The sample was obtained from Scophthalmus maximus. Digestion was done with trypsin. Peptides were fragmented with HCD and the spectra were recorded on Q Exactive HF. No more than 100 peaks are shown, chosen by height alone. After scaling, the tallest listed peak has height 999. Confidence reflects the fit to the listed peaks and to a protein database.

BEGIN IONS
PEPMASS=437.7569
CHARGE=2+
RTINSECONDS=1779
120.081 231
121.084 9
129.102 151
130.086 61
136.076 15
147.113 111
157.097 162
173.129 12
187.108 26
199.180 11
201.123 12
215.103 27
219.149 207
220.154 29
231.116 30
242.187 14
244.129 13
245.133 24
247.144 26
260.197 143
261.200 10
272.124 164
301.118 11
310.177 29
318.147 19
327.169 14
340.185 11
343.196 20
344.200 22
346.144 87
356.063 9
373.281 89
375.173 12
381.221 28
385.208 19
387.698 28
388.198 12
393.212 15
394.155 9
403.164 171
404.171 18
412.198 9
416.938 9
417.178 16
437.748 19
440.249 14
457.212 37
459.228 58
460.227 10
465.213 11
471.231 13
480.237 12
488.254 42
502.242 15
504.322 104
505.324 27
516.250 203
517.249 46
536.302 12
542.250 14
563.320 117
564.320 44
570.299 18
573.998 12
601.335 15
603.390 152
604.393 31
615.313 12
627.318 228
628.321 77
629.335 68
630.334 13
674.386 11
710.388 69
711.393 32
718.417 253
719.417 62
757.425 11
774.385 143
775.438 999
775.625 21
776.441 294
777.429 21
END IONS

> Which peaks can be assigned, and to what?
775.438 [y7]; 776.441 [y7 isotope]; 718.417 [y6]; 403.164 [GDVM internal]; 272.124 [b3]; 157.097 [b2]; 603.390 [y5]; 129.102 [a2]; 260.197 [y2]; 147.113 [y1]; 504.322 [y4]; 373.281 [y3]; 346.144 [DVM internal]; 710.388 [b7-H2O]; 719.417 [y6 isotope]; 130.086 [y1-NH3]; 459.228 [DVMI internal]; 711.393 [b7-H2O isotope]; 604.393 [y5 isotope]; 231.116 [VM internal]; 505.324 [y4 isotope]; 215.103 [DV internal]; 187.108 [DV-CO internal]; 245.133 [MI internal]; 344.200 [VMI internal]; 404.171 [GDVM internal isotope]; 242.187 [y2-H2O]; 244.129 [a3]; 615.313 [b6]; 757.425 [y7-H2O]; 261.200 [y2 isotope]

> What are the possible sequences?
VGDVMIIK (prob. 0.99)
Looks chimeric with: VFGLM(+15.99)YK/2 at m/z 437.23, with 247.144 [b2]; 310.177 [y2]; 457.212 [y3]; 570.299 [y4]; 627.318 [y5]; 774.385 [y6]